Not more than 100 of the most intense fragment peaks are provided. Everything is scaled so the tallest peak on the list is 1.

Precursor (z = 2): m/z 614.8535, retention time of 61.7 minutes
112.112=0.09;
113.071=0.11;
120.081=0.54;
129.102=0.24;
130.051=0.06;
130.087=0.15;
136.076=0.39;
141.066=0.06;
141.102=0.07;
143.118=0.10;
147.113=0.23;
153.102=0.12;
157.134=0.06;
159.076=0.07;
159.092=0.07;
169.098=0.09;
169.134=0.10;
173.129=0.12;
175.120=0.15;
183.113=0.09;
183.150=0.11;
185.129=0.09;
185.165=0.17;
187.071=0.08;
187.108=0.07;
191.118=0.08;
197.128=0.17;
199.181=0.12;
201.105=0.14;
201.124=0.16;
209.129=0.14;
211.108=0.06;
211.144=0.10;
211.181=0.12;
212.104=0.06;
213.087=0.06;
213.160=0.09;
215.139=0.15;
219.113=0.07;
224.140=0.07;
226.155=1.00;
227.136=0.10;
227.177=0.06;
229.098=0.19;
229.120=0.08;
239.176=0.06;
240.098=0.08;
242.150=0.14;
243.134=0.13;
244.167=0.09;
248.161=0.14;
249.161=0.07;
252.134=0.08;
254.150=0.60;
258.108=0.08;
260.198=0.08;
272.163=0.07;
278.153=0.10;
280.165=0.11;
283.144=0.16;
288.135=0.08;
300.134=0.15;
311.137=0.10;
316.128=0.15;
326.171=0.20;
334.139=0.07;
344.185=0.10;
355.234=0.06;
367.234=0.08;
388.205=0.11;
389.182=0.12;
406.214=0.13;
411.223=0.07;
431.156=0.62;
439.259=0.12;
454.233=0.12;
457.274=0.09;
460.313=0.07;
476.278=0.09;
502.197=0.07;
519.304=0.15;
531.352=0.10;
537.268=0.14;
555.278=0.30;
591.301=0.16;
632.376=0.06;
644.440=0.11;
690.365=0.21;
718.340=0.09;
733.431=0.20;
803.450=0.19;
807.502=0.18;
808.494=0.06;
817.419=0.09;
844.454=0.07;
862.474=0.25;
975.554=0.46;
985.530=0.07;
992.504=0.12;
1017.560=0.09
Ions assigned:
147.113	y1 +K
278.153	y2 +M
406.214	y3 +Q
519.304	y4 +L
632.376	y5 +L
733.431	y6 +T
862.474	y7 +E
975.554	y8 +L
141.066	b1 +[+26.0157]-N
254.150	b2 +I
367.234	b3 +L
129.102	y1-H2O
130.087	y1-NH3
388.205	y3-H2O
389.182	y3-NH3
844.454	y7-H2O
113.071	a1
226.155	a2
326.171	internal LET-H2O
344.185	internal LET
355.234	internal LLQ
Interpretation: [+26.0157]-NILETLLQMK
Estimated confidence: high, 85%
Alternatives: other [very low, 15%]
Modifications: an acetaldehyde adduct on the N-terminus; Intensity explained: 32%; Backbone bonds with an ion: 9 of 9; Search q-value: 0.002; Source protein: Small ribosomal subunit protein mS35 (MRPS35, P82673); Location: 261-270; Taxon: Homo sapiens; Measured neutral mass: 1227.692 Da

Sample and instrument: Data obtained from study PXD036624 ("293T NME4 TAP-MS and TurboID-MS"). In terms of species, the sample is from Homo sapiens. Sample details: strain: HEK293T; material: cells; treatment: bait: NME4. Peptides were produced with trypsin as the protease. Acquisition: HCD on Q Exactive HF.